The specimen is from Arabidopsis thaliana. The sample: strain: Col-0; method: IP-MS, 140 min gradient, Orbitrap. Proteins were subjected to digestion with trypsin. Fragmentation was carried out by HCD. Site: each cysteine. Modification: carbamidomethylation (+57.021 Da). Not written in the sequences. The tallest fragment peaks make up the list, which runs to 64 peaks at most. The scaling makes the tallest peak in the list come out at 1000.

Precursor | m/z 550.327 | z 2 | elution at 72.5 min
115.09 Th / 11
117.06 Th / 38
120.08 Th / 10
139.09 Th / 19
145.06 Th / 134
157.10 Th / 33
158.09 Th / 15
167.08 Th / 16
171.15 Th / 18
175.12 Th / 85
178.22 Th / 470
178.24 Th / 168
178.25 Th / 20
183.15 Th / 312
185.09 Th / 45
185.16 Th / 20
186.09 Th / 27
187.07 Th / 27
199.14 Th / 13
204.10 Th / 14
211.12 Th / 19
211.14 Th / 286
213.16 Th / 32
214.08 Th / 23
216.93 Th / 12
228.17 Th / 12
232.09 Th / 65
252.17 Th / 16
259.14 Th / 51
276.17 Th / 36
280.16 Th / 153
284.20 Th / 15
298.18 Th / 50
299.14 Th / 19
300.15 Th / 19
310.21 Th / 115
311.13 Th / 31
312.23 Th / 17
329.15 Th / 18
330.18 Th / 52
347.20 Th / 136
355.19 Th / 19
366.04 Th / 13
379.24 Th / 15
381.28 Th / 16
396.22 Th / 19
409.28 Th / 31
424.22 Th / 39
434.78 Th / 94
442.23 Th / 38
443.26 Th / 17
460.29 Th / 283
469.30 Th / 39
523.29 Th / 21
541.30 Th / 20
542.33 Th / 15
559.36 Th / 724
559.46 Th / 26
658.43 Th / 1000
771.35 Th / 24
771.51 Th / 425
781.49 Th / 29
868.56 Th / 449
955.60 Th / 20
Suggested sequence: SGSPLVVLATR
Estimated probability: 0.99
PTMs: none
Molecular formula: C48H86N14O15
Explained intensity: 83%
Precursor neutral mass: 1098.639 Da
Order taken from the database: S1-G2
Annotated peaks: 658.43: y6, 559.36: y5, 868.56: y8, 771.51: y7, 183.15: PL-CO internal, 211.14: PL internal, 460.29: y4, 280.16: SPL-H2O internal, 347.20: y3, 145.06: b2, 310.21: PLV internal, 434.78: y8^2+, 175.12: y1, 232.09: b3, 330.18: y3-NH3, 259.14: y2-NH3, 298.18: SPL internal, 185.09: SP internal, 424.22: b5-H2O, 469.30: y9-H2O^2+, 442.23: b5, 117.06: a2, 276.17: y2, 157.10: SP-CO internal, 213.16: LV internal, 409.28: PLVV internal, 311.13: b4-H2O, 214.08: b3-H2O, 523.29: b6-H2O, 955.60: y9, 185.16: LV-CO internal, 541.30: b6, 329.15: b4, 171.15: VV-CO internal, 443.26: y4-NH3, 312.23: LVV internal, 167.08: SP-H2O internal, 542.33: y5-NH3, 158.09: y1-NH3, 284.20: VLA internal, 204.10: a3, 199.14: VV internal